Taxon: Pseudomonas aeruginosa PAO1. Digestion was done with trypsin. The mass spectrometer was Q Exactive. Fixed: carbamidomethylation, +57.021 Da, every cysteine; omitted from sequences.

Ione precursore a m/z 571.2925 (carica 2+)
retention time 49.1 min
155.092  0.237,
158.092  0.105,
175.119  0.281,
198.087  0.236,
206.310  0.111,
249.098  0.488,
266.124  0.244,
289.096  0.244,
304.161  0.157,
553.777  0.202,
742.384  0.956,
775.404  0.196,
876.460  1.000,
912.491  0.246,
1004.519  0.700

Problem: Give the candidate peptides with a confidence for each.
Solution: HQTMLINER
Confidence in the match: confident, 99%

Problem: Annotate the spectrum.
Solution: 158.092 is y1-NH3, 175.119 is y1, 249.098 is b2-NH3, 266.124 is b2, 304.161 is y2, 775.404 is y6, 876.460 is y7, 1004.519 is y8

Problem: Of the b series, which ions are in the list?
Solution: b2.